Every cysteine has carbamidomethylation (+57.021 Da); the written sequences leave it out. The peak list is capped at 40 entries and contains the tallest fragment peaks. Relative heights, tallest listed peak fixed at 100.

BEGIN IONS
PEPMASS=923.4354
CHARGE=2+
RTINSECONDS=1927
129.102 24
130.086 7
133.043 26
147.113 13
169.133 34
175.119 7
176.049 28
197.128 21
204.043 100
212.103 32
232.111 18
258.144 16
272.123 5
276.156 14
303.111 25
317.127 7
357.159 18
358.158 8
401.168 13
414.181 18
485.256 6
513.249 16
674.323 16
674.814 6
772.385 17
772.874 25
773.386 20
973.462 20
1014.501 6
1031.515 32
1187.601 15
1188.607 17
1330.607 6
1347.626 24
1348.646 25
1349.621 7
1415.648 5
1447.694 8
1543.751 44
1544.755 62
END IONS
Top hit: (+43.01)-CVPVCGVPREPFEEK
Confidence in the match: high
Mods: carbamylation on the N-terminus
Elemental formula: C79H124N22O25S2
Precursor mass error: +0.7 ppm
Bond coverage: 7 of 14
Protein: Complement C1s subcomponent (C1S, P09871)
Residues: 421-435
Protein's organism: Homo sapiens
Measured neutral mass: 1844.856 Da
Order taken from the database: P3-V4, G6-V7, P8-E13
Peak identities:
ion	m/z
b1	204.043
y13 iso1	1544.755
y13	1543.751
int VP-CO	169.133
y8	1031.515
a1	176.049
Imm-C(cam)	133.043
b2	303.111
y1-H2O	129.102
y11	1347.626
int VP	197.128
int PVCG	414.181
int PVC	357.159
y13++	772.385
y10 iso1	1188.607
y2-H2O	258.144
y11++	674.323
int PVCGV	513.249
y10	1187.601
y2	276.156
y1	147.113
int VCG	317.127
y1-NH3	130.086
y11-NH3	1330.607
y8-NH3	1014.501

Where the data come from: Organism of origin: Homo sapiens. Experimental condition: material: lung tissue; clinical group: lung squamous cell carcinoma tumor; method: label-free LC-MS/MS, Q Exactive, basic reversed-phase fractionation; fraction: bRPLC fraction 10. Digestion enzyme: trypsin. For these spectra the fragmentation method was HCD.